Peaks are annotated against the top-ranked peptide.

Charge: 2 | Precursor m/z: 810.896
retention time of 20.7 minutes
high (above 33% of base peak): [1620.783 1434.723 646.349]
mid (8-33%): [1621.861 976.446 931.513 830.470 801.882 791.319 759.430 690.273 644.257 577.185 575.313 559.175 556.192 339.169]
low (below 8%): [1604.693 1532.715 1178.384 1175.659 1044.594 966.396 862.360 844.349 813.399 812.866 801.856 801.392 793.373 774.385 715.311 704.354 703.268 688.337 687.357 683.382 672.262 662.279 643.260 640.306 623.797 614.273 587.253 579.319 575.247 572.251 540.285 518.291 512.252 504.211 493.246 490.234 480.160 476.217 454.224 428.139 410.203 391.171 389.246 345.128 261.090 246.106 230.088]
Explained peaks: [(389.246, "y3"), (518.291, "y4"), (575.313, "y5"), (646.349, "y6"), (759.430, "y7"), (830.470, "y8"), (931.513, "y9"), (1044.594, "y10"), (1175.659, "y11"), (1434.723, "y14"), (577.185, "b6"), (690.273, "b7"), (791.319, "b8"), (862.360, "b9"), (579.319, "y11-H2O++"), (428.139, "b5-H2O"), (559.175, "b6-H2O"), (672.262, "b7-H2O"), (844.349, "b9-H2O"), (246.106, "a3"), (662.279, "a7"), (801.882, "precursor-H2O++"), (1620.783, "precursor")]
Potential peptides:
1. GESN[Deamidated]GMLTAIAGETLR (95%)
Calculated monoisotopic mass: 1619.7825 Da
Share of listed intensity explained: 67%
Bonds covered: 10 of 15
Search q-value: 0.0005
Measured neutral mass: 1619.777 Da
Stretches of unproven order: G1-E2, S3-G5, T14-R16

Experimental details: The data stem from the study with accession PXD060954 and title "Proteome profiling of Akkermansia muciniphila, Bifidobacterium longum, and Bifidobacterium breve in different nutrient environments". The biological material was derived from Akkermansia muciniphila ATCC BAA-835. Conditions of this sample: strain: ATCC BAA-835; treatment: monoculture; medium: BHI base medium; material: cell pellet; time: 24 h. Proteolytic enzyme: trypsin. The peptides were measured on timsTOF Pro.